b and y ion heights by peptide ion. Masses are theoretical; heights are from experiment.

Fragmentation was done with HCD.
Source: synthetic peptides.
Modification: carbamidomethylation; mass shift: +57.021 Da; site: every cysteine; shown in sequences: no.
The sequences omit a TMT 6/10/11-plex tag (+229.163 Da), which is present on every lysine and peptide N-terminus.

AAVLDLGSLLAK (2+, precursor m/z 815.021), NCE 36
301.21/0.390 b1, 372.24/0.570 b2, 376.28/0.620 y1, 447.31/0.420 y2, 471.31/0.570 b3,
560.40/0.270 y3, 584.40/0.290 b4, 673.48/0.160 y4, 699.42/1.000 b5, 760.51/0.160 y5,
812.51/0.220 b6, 817.53/0.400 y6, 869.53/0.200 b7, 930.62/0.450 y7, 956.56/0.200 b8,
1045.65/0.280 y8, 1069.65/0.180 b9, 1158.73/0.300 y9, 1182.73/0.180 b10, 1253.77/0.140 b11,
1257.80/0.100 y10, 1328.84/0.160 y11

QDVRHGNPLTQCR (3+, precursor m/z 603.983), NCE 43
175.12/0.380 y1, 335.15/0.070 y2, 358.23/0.190 b1, 364.72/0.080 b4^2+, 387.70/0.020 y6^2+,
461.76/0.050 b6^2+, 463.21/0.040 y3, 473.26/1.000 b2, 518.78/0.430 b7^2+, 541.76/0.060 y9^2+,
564.26/0.160 y4, 567.30/0.130 b8^2+, 572.32/0.130 b3, 619.81/0.030 y10^2+, 623.85/0.150 b9^2+,
669.35/0.680 y11^2+, 674.37/0.060 b10^2+, 677.34/0.090 y5, 726.86/0.030 y12^2+, 728.43/0.030 b4,
738.40/0.040 b11^2+, 774.39/0.450 y6, 888.44/0.080 y7, 945.46/0.230 y8, 1036.55/0.020 b7,
1082.52/0.170 y9

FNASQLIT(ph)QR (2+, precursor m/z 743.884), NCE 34
175.12/0.850 y1, 303.18/0.880 y2, 377.24/0.560 b1, 491.28/0.420 b2, 562.32/0.320 b3,
649.35/0.380 b4, 777.41/1.000 b5, 890.49/0.750 b6, 1003.58/0.250 b7

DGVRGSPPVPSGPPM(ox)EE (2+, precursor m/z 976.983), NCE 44
148.06/0.110 y1, 277.10/0.085 y2, 345.20/0.622 b1, 402.22/0.439 b2, 424.14/0.098 y3,
498.28/1.000 b8^2+, 501.29/0.402 b3, 521.19/0.244 y4, 547.81/0.463 b9^2+, 596.34/0.134 b10^2+,
618.24/0.195 y5, 639.85/0.171 b11^2+, 657.39/0.268 b4, 668.36/0.256 b12^2+, 675.27/0.012 y6,
714.41/0.098 b5, 716.89/0.049 b13^2+, 801.44/0.171 b6, 859.35/0.024 y8, 898.49/0.037 b7,
995.55/0.085 b8, 1094.62/0.195 b9, 1278.70/0.037 b11, 1335.72/0.073 b12